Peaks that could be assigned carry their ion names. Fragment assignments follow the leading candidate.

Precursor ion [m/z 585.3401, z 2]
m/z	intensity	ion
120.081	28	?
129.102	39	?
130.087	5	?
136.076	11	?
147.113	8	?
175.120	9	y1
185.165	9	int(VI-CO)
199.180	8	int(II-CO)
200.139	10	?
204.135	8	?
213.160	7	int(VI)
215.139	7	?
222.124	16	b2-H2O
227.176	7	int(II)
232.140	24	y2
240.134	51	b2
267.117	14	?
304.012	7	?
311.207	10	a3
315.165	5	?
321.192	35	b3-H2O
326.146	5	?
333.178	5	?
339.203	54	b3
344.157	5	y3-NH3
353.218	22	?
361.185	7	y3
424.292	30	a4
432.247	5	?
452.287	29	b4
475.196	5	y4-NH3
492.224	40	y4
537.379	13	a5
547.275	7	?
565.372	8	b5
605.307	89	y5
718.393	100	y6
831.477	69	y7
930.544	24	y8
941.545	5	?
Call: (pyro)-QKVIIIMEGR
Conf.: near certain, 99%
Runners-up: none found
PTMs: cyclisation to pyroglutamate on the N-terminus | Precursor error: +1.6 ppm | Matched intensity: 77% | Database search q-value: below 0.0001 | Organism: Helicobacter cinaedi | Neutral mass: 1168.666 Da | Residues the ladder does not order: Q1-K2

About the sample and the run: The analysed material came from Helicobacter cinaedi CCUG 18818 = ATCC BAA-847. Experimental condition: strain: ATCC BAA-847. Digest: trypsin. These spectra were measured on Q Exactive HF.